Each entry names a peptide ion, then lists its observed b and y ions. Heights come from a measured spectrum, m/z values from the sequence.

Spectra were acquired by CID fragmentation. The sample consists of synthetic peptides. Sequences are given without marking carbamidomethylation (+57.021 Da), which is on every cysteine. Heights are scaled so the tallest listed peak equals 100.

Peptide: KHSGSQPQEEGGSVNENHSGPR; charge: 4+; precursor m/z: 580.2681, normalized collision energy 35
266.161 3 b_2
272.172 1 y_2
304.142 2 y_8^3
313.156 2 b_6^2
329.193 2 y_3
334.167 2 y_6^2
353.193 3 b_3
361.683 2 b_7^2
366.176 1 y_10^3
370.172 4 b_10^3
398.688 2 y_7^2
408.186 4 b_12^3
416.225 7 y_4
425.712 22 b_8^2
447.204 2 y_13^3
455.710 9 y_8^2
470.220 1 b_14^3
490.233 24 b_9^2
497.247 5 b_5
505.244 5 y_9^2
508.234 2 b_15^3
532.905 5 y_15^3
548.760 13 y_10^2
551.248 3 b_16^3
553.284 13 y_5
554.755 25 b_10^2
565.256 100 y_16^3
589.263 2 b_17^3
605.782 55 y_12^2
607.942 7 y_17^3
611.776 2 b_12^2
625.305 26 b_6
634.949 2 b_18^3
636.953 1 y_18^3
655.292 2 b_13^2
655.960 4 y_19^3
663.960 2 b_19^3
667.327 3 y_6
670.303 40 y_13^2
682.967 1 b_20^3
684.970 9 y_20^3
704.826 2 b_14^2
715.318 3 b_21^3
722.358 2 b_7
730.657 6 y_21^3
734.824 48 y_14^2
761.848 2 b_15^2
796.370 3 y_7
798.854 3 y_15^2
826.369 3 b_16^2
847.380 18 y_16^2
850.417 3 b_8
883.390 1 b_17^2
910.413 2 y_8
979.459 2 b_9

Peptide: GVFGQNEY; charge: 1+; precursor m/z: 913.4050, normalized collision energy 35
304.166 2 b_3
361.187 2 b_4
425.167 4 y_3
489.246 12 b_5
553.225 4 y_4
603.289 12 b_6
610.247 13 y_5
732.331 80 b_7
757.315 100 y_6

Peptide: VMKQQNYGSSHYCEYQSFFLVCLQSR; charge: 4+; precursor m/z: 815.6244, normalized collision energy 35
262.151 11 y_2
332.166 3 y_5^2
381.700 7 y_6^2
390.210 24 y_3
438.242 5 y_7^2
503.294 30 y_4
511.776 7 y_8^2
585.310 2 y_9^2
615.328 1 b_5
625.931 2 b_15^3
628.826 2 y_10^2
663.324 100 y_5
668.617 2 b_16^3
692.856 3 y_11^2
697.628 10 b_17^3
712.325 2 b_12^2
729.371 4 b_6
742.003 3 y_17^3
746.651 10 b_18^3
762.393 73 y_6
774.387 3 y_12^2
790.021 20 y_19^3
795.674 50 b_19^3
833.368 44 b_20^3
838.909 2 y_13^2
856.861 17 b_14^2
866.391 67 b_21^3
875.477 30 y_7
882.390 4 y_21^3
892.435 2 b_7
919.735 28 b_22^3
925.076 4 y_22^3
938.393 7 b_15^2
949.456 1 b_8
957.429 39 b_23^3
967.762 4 y_23^3
1000.456 69 y_15^2
1002.422 15 b_16^2
1022.545 23 y_8
1029.126 26 b_25^3
1045.938 6 b_17^2
1068.985 2 y_16^2
1112.501 3 y_17^2
1119.473 50 b_18^2
1123.520 2 b_10
1169.614 4 y_9
1184.528 3 y_19^2
1193.007 55 b_19^2
1249.549 36 b_20^2
1256.646 2 y_10
1299.083 25 b_21^2
1323.081 2 y_21^2
1379.098 2 b_22^2
1387.110 2 y_22^2
1435.640 1 b_23^2

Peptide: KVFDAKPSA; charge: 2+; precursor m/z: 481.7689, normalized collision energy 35
177.087 1 y_2
228.171 6 b_2
274.140 22 y_3
368.187 2 y_7^2
375.239 3 b_3
393.729 3 b_7^2
402.235 5 y_4
417.721 4 y_8^2
437.245 7 b_8^2
473.272 100 y_5
490.266 16 b_4
561.303 9 b_5
588.299 9 y_6
689.398 19 b_6
735.367 53 y_7
834.436 31 y_8

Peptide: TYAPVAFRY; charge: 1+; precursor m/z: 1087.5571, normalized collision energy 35
336.155 2 b_3
338.182 2 y_2
433.208 3 b_4
485.251 5 y_3
532.277 6 b_5
556.288 7 y_4
603.314 8 b_6
655.356 2 y_5
750.382 7 b_7
752.409 27 y_6
823.446 13 y_7
906.483 100 b_8
986.509 11 y_8

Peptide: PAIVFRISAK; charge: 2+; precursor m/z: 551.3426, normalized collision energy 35
169.097 31 b_2
218.150 11 y_2
282.181 42 b_3
287.687 2 y_5^2
305.182 9 y_3
342.713 7 b_6^2
361.221 2 y_6^2
381.250 20 b_4
399.255 9 b_7^2
410.756 9 y_7^2
418.266 16 y_4
442.771 9 b_8^2
467.298 69 y_8^2
478.290 13 b_9^2
502.816 49 y_9^2
528.318 42 b_5
574.367 20 y_5
684.419 18 b_6
721.436 89 y_6
797.503 18 b_7
820.504 100 y_7
884.535 24 b_8
933.588 51 y_8
955.572 49 b_9
1004.625 18 y_9

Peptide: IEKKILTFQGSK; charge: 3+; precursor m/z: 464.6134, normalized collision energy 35
147.113 1 y_1
234.145 1 y_2
243.134 24 b_2
250.166 1 b_4^2
283.650 2 y_5^2
291.166 9 y_3
306.708 4 b_5^2
334.174 6 y_6^2
363.250 10 b_6^2
371.229 4 b_3
390.716 4 y_7^2
413.773 11 b_7^2
419.225 15 y_4
447.258 37 y_8^2
487.308 4 b_8^2
499.324 10 b_4
511.306 16 y_9^2
551.337 3 b_9^2
566.293 67 y_5
575.353 100 y_10^2
579.848 3 b_10^2
612.408 26 b_5
623.364 11 b_11^2
639.874 46 y_11^2
667.341 48 y_6
725.492 6 b_6
780.425 12 y_7
826.540 1 b_7
893.509 9 y_8
1021.604 6 y_9